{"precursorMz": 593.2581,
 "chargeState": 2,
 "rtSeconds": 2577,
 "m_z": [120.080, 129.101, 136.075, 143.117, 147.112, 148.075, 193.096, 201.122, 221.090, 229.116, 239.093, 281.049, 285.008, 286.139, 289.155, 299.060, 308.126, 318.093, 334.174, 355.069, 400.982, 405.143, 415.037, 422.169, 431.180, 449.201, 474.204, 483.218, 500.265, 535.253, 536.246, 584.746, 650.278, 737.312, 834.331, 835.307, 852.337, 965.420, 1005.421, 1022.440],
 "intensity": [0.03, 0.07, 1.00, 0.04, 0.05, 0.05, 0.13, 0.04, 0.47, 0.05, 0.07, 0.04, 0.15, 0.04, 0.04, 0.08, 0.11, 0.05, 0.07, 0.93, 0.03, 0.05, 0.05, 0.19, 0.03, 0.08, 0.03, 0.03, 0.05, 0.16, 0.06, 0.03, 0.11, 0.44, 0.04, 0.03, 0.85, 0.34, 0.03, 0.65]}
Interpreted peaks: immonium Y at 136.075 | y7 at 852.337 | y9 at 1022.440 | b2 at 221.090 | y6 at 737.312 | y8 at 965.420 | y3 at 422.169 | y4 at 535.253 | a2 at 193.096 | y2 at 308.126 | y5 at 650.278 | b4 at 449.201 | y1-18 at 129.101 | b3 at 334.174 | y3-17 at 405.143 | internal-LD at 229.116 | internal-DSD at 318.093 | y1 at 147.112 | y7-18 at 834.331 | internal-LD-28 at 201.122 | internal-GLD at 286.139 | p-17^2 at 584.746 | y8-18^2 at 474.204 | y9-17 at 1005.421 | y7-17 at 835.307 | y8^2 at 483.218
Hits:
  YGLDSDLNC(cm)K, 99%
Mods: carboxymethylation on C9
Elemental formula: C49H76N12O20S
Calculated mass: 1184.5020 Da
Precursor mass error: -0.3 ppm
Bond coverage: 9 of 9
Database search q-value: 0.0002
Taxon: Bos taurus
Observed mass: 1184.502 Da
Residues whose order the peaks leave open: none

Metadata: Derived from Homo sapiens. Experimental condition: strain: adipose-derived mesenchymal stromal cells; material: conditioned medium; treatment: none (resting); extract: proteins retained on 3 kDa filter. The protein sample was treated with trypsin for digestion. Acquisition was done on Orbitrap Fusion.